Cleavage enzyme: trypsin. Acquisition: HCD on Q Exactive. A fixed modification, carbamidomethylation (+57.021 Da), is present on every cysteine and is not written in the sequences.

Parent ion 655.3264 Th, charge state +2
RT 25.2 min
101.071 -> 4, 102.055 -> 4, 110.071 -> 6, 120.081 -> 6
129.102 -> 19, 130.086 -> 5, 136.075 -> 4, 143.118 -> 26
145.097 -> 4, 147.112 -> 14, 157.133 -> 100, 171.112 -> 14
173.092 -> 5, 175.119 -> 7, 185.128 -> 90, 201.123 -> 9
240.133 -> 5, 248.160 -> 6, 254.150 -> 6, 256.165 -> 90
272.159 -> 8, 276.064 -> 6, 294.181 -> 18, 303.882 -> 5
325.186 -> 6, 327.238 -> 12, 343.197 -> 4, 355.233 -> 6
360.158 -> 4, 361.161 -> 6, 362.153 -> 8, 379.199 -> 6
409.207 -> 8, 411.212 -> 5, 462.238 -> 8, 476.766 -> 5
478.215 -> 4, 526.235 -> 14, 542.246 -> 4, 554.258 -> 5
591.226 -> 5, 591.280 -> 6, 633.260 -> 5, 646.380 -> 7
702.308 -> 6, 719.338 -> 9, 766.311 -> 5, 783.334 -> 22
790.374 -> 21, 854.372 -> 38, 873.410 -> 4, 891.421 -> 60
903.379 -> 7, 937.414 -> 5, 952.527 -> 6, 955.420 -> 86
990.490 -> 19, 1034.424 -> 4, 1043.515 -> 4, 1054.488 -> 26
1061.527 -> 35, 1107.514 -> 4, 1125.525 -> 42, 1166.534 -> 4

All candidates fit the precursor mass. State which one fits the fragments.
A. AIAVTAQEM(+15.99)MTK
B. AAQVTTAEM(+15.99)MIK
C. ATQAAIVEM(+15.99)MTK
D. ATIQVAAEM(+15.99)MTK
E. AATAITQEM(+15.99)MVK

The answer is A.

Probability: 0.95
Interpreted peaks:
- imm(Q), 101.071
- imm(E), 102.055
- y1-H2O, 129.102
- y1-NH3, 130.086
- internal AV-CO, 143.118
- internal TA-CO, 145.097
- y1, 147.112
- a2, 157.133
- internal AV, 171.112
- internal TA, 173.092
- b2, 185.128
- internal VT, 201.123
- y2, 248.160
- internal AVT-H2O, 254.150
- b3, 256.165
- internal AVT, 272.159
- a4, 327.238
- internal AVTA, 343.197
- b4, 355.233
- y3, 379.199
- y4-CH4SO, 462.238
- y8(2+), 478.215
- y4, 526.235
- y10-H2O(2+), 554.258
- y5-CH4SO, 591.280
- y6-CH4SO, 719.338
- y6-NH3, 766.311
- y6, 783.334
- y7-CH4SO, 790.374
- y7, 854.372
- y8-CH4SO, 891.421
- y8-H2O, 937.414
- y8, 955.420
- y9-CH4SO, 990.490
- y9, 1054.488
- y10-CH4SO, 1061.527
- y10-H2O, 1107.514
- y10, 1125.525